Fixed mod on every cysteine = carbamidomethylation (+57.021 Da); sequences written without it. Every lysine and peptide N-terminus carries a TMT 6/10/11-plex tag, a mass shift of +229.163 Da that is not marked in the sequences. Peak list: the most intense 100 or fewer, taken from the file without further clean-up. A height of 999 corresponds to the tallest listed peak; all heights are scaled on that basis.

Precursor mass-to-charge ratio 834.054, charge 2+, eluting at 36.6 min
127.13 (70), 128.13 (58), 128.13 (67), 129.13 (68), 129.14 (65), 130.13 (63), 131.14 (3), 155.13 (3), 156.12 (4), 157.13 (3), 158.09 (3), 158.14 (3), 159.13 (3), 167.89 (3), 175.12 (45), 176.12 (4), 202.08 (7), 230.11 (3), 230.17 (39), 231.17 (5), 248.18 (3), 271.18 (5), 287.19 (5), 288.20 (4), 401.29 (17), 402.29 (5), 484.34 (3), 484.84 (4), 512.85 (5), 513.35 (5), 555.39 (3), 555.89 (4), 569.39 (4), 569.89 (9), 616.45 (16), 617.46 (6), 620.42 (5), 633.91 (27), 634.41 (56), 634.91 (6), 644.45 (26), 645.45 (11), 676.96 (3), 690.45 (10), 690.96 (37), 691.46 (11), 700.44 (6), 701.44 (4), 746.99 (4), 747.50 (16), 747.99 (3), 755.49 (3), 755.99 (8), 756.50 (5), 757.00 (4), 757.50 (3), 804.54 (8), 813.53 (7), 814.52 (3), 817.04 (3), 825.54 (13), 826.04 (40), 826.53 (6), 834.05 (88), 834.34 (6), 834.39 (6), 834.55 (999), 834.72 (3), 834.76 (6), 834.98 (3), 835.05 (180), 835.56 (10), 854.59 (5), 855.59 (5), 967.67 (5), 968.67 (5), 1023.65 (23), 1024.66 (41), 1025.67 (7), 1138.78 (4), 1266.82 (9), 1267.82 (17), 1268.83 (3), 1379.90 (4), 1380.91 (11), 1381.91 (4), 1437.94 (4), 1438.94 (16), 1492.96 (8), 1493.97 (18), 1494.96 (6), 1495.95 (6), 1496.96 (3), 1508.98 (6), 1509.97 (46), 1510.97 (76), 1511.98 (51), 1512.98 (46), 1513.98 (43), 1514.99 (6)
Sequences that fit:
1) GKPILGLEIIR: high, 99%
Chemical formula: C72[13C]8H141N17[15N]2O18
Monoisotopic mass: 1666.0911 Da
Backbone bonds with an ion: 9 of 10
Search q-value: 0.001
Measured neutral mass: 1666.093 Da
Marked peaks: 175.12 = y(1), 288.20 = y(2), 401.29 = y(3), 700.44 = y(6), 1023.65 = y(9), 1380.91 = y(10), 690.96 = y(10)(2+), 287.19 = b(1), 644.45 = b(2), 854.59 = b(4), 967.67 = b(5), 484.34 = b(5)(2+), 512.85 = b(6)(2+), 569.39 = b(7)(2+), 1266.82 = b(8), 633.91 = b(8)(2+), 1379.90 = b(9), 690.45 = b(9)(2+), 746.99 = b(10)(2+), 158.09 = y(1)-NH3, 271.18 = y(2)-NH3, 616.45 = a(2), 825.54 = precursor-NH3(2+), 834.05 = precursor(2+), 230.17 = tag ion, 127.13 = reporter ion, 128.13 = reporter ion, 128.13 = reporter ion, 129.13 = reporter ion, 129.14 = reporter ion, 130.13 = reporter ion, 131.14 = reporter ion, 176.12 = y(1) M+1, 231.17 = tag ion M+1, 402.29 = y(3) M+1, 484.84 = b(5)(2+) M+1, 513.35 = b(6)(2+) M+1, 617.46 = a(2) M+1, 645.45 = b(2) M+1, 691.46 = y(10)(2+) M+1, 701.44 = y(6) M+1, 855.59 = b(4) M+1, 968.67 = b(5) M+1, 1381.91 = y(10) M+1

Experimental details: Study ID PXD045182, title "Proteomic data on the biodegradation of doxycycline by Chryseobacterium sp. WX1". The sample under study is from Chryseobacterium sp. P567. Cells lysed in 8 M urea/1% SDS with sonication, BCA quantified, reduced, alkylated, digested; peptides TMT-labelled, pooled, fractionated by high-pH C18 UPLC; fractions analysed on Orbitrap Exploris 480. Conditions of this sample: strain: WX1; material: cells; time: 24 h; medium: doxycycline degradation medium. The peptides result from digestion with trypsin. The peptide ions were fragmented by HCD; the mass spectrometer was Orbitrap Exploris 480.